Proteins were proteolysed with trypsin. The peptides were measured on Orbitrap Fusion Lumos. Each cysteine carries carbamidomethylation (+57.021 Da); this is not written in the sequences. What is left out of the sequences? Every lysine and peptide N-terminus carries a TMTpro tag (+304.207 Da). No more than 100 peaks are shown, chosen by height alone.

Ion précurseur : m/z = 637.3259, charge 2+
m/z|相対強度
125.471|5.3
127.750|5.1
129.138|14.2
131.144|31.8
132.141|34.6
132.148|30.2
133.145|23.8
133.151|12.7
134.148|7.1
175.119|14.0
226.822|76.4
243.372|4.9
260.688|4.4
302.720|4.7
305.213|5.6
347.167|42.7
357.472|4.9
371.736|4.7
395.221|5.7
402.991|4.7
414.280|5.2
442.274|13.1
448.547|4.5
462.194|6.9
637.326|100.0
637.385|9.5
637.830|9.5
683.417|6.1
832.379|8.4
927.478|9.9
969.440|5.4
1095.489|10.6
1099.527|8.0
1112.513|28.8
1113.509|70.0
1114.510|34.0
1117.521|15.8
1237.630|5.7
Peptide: HLQEN(deam)GDR
Match probability: 0.99
Could also be: n/a
Mods: deamidation on N5
Chemical formula: C46[13C]7H85N15[15N]2O19
Matched intensity: 56%
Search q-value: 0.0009
Order not fixed by the main ion series: L2-Q3, G6-D7
Ions assigned:
- 129.138: reporter
- 131.144: reporter
- 132.141: reporter
- 132.148: reporter
- 133.145: reporter
- 133.151: reporter
- 134.148: reporter
- 175.119: y1
- 305.213: cleaved tag
- 347.167: y3
- 414.280: a1
- 442.274: b1
- 462.194: y4
- 637.326: parent++
- 637.830: parent++ iso1
- 683.417: b3
- 832.379: y7
- 927.478: b5
- 1099.527: b7